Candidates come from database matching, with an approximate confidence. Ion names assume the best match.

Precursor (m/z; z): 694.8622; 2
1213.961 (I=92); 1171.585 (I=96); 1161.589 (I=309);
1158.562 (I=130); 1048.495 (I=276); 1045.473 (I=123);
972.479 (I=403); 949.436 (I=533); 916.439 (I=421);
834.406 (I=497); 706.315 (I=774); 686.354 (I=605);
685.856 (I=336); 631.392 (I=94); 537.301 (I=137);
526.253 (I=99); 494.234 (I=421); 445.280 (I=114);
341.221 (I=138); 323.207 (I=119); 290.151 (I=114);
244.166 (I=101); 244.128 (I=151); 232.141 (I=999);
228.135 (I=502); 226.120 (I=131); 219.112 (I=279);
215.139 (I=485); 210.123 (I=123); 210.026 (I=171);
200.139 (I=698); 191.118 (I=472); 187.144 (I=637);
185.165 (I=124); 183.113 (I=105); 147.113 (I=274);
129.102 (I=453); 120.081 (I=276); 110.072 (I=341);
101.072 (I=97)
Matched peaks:
  101.072 a1
  120.081 immonium F
  200.139 a2
  210.123 b2-H2O
  228.135 b2
  232.141 y2
  244.128 int. DK
  323.207 b3-H2O
  341.221 b3
  494.234 y4
  537.301 b5-H2O
  685.856 precursor-H2O++
  686.354 precursor-NH3++
  706.315 y6
  834.406 y7
  949.436 y8
  1048.495 y9
  1161.589 y10
Putative IDs:
- QVLVDKPDFN(deam)GR - 0.98
Share of listed intensity explained: 57% | Bond coverage: 7 of 11 | Species: Helicobacter pylori | Measured neutral mass: 1387.710 Da

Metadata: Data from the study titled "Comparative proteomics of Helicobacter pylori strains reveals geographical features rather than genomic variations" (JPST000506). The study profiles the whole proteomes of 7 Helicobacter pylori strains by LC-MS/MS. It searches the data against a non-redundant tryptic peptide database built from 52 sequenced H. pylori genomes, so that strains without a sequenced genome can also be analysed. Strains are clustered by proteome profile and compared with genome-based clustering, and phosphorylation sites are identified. Experimental condition: organism: Helicobacter pylori. Peptides were generated by digestion with trypsin.